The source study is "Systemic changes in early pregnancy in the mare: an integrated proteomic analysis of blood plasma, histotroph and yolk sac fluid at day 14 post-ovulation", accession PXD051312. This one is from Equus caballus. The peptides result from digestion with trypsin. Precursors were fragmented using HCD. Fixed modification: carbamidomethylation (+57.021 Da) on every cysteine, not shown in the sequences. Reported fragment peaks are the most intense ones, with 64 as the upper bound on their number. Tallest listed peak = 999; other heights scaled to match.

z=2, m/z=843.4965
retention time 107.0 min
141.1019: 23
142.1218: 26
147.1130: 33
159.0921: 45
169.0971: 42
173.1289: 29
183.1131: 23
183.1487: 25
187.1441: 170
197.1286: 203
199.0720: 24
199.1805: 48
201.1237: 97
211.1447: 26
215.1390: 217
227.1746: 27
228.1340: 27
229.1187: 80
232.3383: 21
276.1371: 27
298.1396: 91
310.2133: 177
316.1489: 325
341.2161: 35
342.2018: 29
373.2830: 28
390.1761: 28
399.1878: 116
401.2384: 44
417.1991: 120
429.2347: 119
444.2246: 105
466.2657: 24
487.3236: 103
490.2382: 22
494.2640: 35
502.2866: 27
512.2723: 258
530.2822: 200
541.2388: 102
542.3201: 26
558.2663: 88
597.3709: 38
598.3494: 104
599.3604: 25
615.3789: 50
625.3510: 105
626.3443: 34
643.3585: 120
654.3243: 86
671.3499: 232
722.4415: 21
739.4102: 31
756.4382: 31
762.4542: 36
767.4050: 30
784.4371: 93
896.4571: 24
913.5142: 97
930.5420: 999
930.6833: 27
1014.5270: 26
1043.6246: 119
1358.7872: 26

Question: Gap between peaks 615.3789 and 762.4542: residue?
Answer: With a residue mass of 147.0684, phenylalanine (F) matches the gap of 147.0753.

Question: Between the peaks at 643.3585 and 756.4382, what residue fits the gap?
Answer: That is a gap of 113.0797, so it matches leucine or isoleucine (L/I) (residue mass 113.0841).

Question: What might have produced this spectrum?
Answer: ITLSDLIPAFQNLLK, 99%

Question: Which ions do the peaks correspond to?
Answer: 141.10 = int. PA-CO, 147.11 = y1, 169.10 = int. PA, 173.13 = int. LS-CO, 183.11 = int. LS-H2O, 183.15 = int. IP-CO, 187.14 = a2, 197.13 = b2-H2O, 199.18 = int. LI-CO, 201.12 = int. LS, 211.14 = int. IP, 215.14 = b2, 227.17 = int. LI, 228.13 = int. NL, 229.12 = int. DL, 298.14 = int. LSD-H2O, 310.21 = b3-H2O, 316.15 = int. LSD, 341.22 = int. NLL, 342.20 = int. DLI, 373.28 = y3, 390.18 = int. FQN, 417.20 = int. TLSD, 429.23 = int. LSDL, 444.22 = int. PAFQ, 487.32 = y4, 502.29 = a5, 512.27 = b5-H2O, 530.28 = b5, 558.27 = int. PAFQN, 598.35 = y5-NH3, 615.38 = y5, 625.35 = b6-H2O, 643.36 = b6, 671.35 = int. PAFQNL, 756.44 = b7, 762.45 = y6, 913.51 = y8-NH3, 930.54 = y8, 1043.62 = y9, 1358.79 = y12